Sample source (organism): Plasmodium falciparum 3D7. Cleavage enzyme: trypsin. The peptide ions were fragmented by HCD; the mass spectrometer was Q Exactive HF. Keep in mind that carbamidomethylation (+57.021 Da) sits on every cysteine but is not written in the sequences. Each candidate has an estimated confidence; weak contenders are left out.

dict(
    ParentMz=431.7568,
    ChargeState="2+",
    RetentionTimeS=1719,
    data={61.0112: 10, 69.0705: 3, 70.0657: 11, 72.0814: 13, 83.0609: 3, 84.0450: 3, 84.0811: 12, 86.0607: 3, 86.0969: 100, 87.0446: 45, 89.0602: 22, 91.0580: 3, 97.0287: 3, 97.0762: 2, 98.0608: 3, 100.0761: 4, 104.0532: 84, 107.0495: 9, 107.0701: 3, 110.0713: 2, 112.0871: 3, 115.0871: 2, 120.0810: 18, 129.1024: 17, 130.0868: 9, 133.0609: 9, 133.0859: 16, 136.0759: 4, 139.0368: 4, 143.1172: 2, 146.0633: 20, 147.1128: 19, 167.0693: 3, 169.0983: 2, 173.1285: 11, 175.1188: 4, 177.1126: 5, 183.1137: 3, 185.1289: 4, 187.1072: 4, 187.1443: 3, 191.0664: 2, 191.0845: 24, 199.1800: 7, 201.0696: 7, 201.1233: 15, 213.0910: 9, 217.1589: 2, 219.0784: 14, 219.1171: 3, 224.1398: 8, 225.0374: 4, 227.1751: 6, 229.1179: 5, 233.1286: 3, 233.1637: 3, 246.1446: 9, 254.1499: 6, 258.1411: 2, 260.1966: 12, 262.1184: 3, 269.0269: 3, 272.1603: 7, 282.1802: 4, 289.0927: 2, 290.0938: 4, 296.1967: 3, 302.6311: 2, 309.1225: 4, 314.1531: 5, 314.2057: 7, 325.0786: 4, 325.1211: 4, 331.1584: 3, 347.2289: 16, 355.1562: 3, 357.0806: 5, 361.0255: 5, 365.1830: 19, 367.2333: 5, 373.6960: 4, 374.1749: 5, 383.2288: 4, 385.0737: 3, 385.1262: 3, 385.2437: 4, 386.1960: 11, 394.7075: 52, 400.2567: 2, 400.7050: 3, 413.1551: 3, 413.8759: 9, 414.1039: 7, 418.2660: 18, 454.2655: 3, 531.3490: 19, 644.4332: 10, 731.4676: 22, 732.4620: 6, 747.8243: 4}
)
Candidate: MSLLASLK (99%)
Modified residues: none | Chemical formula: C38H71N9O11S | Calculated monoisotopic mass: 861.4994 Da | Precursor error: -0.4 ppm | Share of listed intensity explained: 47% | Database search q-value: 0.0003 | Protein: Surface protein P113 (P113, Q8ILP3) | Residues: 417-424 | Neutral mass: 861.499 Da | Stretches of unproven order: none
Fragment annotation: 84.0811: immonium K-17, 86.0969: immonium L/I, 104.0532: immonium M, 129.1024: y1-18, 130.0868: y1-17, 147.1128: y1, 185.1289: int LA, 191.0845: a2, 199.1800: int LL-28, 201.0696: b2-18, 201.1233: y4-17^2, 219.0784: b2, 227.1751: int LL, 254.1499: int LAS-18, 260.1966: y2, 272.1603: int LAS, 314.1531: b3-18, 314.2057: y6-17^2, 347.2289: y3, 385.2437: int SLLA, 400.2567: y4-18, 418.2660: y4, 531.3490: y5, 644.4332: y6, 731.4676: y7